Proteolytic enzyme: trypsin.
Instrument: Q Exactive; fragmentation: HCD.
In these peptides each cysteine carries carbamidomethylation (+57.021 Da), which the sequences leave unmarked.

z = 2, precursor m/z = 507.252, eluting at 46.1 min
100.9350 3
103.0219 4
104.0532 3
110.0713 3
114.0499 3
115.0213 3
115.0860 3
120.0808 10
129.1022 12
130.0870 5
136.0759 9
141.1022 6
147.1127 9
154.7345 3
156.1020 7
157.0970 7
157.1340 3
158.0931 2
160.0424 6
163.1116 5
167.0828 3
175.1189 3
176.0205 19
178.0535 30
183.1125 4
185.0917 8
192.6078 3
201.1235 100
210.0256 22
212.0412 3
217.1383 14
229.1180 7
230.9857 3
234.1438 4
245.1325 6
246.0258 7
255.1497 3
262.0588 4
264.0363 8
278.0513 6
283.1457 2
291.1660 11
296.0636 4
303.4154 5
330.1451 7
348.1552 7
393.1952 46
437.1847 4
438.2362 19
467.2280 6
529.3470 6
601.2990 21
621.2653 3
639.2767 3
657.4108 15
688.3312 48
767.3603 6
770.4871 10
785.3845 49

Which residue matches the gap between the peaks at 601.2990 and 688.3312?
The spacing of 87.0322 matches serine (S), whose residue mass is 87.0320.

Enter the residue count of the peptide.
It contains 9 residues.

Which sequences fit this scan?
* DIPSYFGSK | high, 99%

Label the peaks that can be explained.
120.0808 imm(F); 129.1022 y1-H2O; 130.0870 y1-NH3; 136.0759 imm(Y); 147.1127 y1; 157.0970 int. PS-CO; 167.0828 int. PS-H2O; 185.0917 int. PS; 201.1235 a2; 229.1180 b2; 234.1438 y2; 291.1660 y3; 330.1451 int. PSY-H2O; 348.1552 int. PSY; 393.1952 y7 2+; 438.2362 y4; 601.2990 y5; 639.2767 int. PSYFGS; 688.3312 y6; 785.3845 y7